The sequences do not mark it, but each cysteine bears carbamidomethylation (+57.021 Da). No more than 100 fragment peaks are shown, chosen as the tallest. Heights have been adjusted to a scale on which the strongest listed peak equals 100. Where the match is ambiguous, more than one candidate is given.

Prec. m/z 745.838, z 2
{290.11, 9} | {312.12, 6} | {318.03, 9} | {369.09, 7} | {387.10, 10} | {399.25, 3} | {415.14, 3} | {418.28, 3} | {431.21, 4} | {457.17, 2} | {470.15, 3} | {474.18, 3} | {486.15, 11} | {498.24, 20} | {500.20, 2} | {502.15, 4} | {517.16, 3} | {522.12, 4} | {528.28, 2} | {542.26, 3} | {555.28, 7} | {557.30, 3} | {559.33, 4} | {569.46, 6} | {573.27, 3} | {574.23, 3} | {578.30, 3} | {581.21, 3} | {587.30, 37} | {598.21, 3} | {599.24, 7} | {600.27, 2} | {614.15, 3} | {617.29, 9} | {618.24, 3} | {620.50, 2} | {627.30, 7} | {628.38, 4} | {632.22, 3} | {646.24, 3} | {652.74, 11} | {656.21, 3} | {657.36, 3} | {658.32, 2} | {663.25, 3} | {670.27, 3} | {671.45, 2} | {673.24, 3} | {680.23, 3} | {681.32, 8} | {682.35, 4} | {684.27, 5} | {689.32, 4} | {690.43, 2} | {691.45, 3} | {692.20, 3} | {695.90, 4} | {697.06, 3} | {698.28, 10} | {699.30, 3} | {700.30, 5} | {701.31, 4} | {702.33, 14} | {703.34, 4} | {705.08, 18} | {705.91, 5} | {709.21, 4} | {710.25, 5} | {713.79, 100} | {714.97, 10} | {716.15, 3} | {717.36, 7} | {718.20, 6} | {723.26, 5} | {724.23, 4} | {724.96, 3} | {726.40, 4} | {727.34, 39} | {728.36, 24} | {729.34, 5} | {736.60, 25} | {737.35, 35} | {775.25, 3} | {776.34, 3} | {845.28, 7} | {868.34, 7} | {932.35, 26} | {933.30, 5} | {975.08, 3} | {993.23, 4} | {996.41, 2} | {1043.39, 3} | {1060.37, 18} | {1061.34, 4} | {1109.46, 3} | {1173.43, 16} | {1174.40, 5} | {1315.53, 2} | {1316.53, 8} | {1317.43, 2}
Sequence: WMLQSM[Oxidation]AEWHR
Match confidence: confident
Modified residues: oxidation on M6
Molecular formula: C66H95N19O17S2
Bond coverage: 10 of 10
Precursor neutral mass: 1489.661 Da
Residues whose order the peaks leave open: none
Fragment assignments:
  587.30 y9^2
  932.35 y7
  736.60 precursor-18^2
  498.24 y3
  1060.37 y8
  1173.43 y9
  652.74 y10^2
  698.28 y5
  318.03 b2
  290.11 a2
  681.32 y5-17
  1316.53 b10
  845.28 y6
  627.30 y4
  312.12 y2
  1174.40 y9 isotope
  933.30 y7 isotope
  559.33 b4
  431.21 b3
  1061.34 y8 isotope
  682.35 y5-17 isotope
  699.30 y5 isotope
  646.24 b5
  776.34 b6-17
  680.23 y5-18
  775.25 b6-18
  1043.39 y8-17
  542.26 b4-17
  1317.43 b10 isotope

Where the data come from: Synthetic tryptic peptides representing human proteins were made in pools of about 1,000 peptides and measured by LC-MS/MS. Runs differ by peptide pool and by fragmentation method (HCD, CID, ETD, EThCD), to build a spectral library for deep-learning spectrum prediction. Tandem mass spectra were obtained on Orbitrap Fusion ETD by means of CID fragmentation. Low-resolution MS/MS; allow 0.5 m/z on fragment masses. No biological sample was used; the peptides were synthesised.